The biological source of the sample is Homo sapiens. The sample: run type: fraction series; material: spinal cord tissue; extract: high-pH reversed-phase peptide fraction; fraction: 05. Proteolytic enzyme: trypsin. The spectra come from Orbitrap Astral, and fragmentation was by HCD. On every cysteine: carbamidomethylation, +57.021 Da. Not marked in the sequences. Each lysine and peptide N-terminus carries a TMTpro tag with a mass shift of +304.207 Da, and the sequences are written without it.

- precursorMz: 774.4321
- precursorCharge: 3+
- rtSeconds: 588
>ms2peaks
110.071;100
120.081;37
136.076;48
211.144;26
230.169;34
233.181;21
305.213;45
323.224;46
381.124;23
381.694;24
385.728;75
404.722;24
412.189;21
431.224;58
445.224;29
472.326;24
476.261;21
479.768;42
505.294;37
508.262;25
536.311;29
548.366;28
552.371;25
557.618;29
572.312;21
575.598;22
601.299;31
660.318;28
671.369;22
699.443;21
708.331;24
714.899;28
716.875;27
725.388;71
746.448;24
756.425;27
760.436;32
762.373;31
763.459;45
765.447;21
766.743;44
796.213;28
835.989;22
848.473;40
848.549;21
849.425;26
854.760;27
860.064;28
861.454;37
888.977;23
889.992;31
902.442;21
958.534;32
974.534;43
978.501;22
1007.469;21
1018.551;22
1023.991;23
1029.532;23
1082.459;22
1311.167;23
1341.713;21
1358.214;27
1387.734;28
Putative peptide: EAPCVLIYIPDGHTK
Probability: 99%
Modified residues: only the fixed ones
Error: -0.1 ppm
Organism: Homo sapiens
Measured neutral mass: 2320.274 Da
Identified fragments: 110.071 [H immonium]; 136.076 [Y immonium]; 305.213 [whole tag]; 479.768 [y6(2+)]; 505.294 [b2]; 536.311 [y7(2+)]; 552.371 [y2]; 746.448 [y4]; 762.373 [b4]; 861.454 [b5]; 958.534 [y6]; 974.534 [b6]